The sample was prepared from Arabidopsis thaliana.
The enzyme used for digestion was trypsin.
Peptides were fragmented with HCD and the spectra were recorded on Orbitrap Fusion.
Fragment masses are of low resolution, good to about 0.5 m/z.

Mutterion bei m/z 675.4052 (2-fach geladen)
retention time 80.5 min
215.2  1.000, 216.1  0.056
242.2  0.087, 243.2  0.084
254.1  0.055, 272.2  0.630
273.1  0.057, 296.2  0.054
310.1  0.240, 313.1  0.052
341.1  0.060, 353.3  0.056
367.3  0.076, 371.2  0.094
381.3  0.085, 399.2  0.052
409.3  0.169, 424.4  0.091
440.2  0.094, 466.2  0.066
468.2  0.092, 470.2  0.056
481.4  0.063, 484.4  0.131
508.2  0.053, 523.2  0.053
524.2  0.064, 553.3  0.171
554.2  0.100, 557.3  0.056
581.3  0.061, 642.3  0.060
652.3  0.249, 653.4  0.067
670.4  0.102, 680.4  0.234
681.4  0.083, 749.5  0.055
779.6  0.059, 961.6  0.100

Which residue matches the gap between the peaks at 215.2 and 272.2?
Difference 57.0, in line with glycine (G) (residue mass 57.0).

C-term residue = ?
Residue: valine (V).

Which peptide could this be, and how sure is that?
ALGVETVPVLVGPV
Conf.: very high, 99%

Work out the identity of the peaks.
215.2 = y_2 +PV, 272.2 = y_3 +G, 371.2 = y_4 +V, 484.4 = y_5 +L, 680.4 = y_7 +PV, 779.6 = y_8 +V, 242.2 = b_3 +ALG, 341.1 = b_4 +V, 470.2 = b_5 +E, 670.4 = b_7 +TV, 254.1 = y_3-H2O, 353.3 = y_4-H2O, 553.3 = b_6-H2O, 652.3 = b_7-H2O, 749.5 = b_8-H2O, 961.6 = b_10-H2O, 642.3 = a_7, 681.4 = y_7 iso1